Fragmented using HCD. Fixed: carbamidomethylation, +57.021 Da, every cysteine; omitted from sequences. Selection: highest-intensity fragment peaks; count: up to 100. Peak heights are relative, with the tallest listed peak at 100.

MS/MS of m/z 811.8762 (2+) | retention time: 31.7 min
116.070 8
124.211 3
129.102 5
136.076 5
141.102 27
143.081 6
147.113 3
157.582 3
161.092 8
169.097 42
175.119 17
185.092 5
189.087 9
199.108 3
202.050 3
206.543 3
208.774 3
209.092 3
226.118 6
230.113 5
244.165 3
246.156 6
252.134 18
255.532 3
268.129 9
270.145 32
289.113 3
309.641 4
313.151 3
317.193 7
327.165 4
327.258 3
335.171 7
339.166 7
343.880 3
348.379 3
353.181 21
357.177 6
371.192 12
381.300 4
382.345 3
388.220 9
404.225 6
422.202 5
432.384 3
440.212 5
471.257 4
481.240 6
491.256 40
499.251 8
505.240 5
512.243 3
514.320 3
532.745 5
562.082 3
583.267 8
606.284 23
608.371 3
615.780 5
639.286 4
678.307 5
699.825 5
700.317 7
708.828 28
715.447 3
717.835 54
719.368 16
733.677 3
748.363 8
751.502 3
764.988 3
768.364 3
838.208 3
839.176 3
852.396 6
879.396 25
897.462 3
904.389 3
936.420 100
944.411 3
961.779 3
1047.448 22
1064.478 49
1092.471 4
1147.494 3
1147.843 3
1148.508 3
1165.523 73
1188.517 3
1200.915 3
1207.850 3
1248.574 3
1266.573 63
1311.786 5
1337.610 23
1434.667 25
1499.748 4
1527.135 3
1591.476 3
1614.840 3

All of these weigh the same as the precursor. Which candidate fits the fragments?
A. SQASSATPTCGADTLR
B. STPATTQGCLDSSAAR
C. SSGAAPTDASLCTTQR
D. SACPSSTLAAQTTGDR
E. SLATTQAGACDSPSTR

B = STPATTQGCLDSSAAR.

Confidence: 99%
Marked peaks:
* 936.420 = y9+
* 1165.523 = y11+
* 1266.573 = y12+
* 717.835 = y14++
* 1064.478 = y10+
* 169.097 = int PA
* 491.256 = y5+
* 270.145 = int TPA
* 708.828 = y14-H2O++
* 141.102 = int PA-CO
* 1434.667 = y14+
* 879.396 = y8+
* 1337.610 = y13+
* 606.284 = y6+
* 1047.448 = y10-NH3+
* 252.134 = int TPA-H2O
* 175.119 = y1+
* 719.368 = y7+
* 371.192 = int TPAT
* 189.087 = b2+
* 268.129 = b3-H2O+
* 161.092 = a2+
* 499.251 = int PATTQ
* 583.267 = y11++
* 317.193 = y3+
* 339.166 = b4-H2O+
* 357.177 = b4+
* 404.225 = y4+
* 246.156 = y2+
* 143.081 = int AA
* 532.745 = y10++
* 440.212 = b5-H2O+
* 230.113 = int TQ
* 768.364 = y15++
* 199.108 = int TP
* 1148.508 = y11-NH3+
* 1248.574 = y12-H2O+
* 904.389 = b9+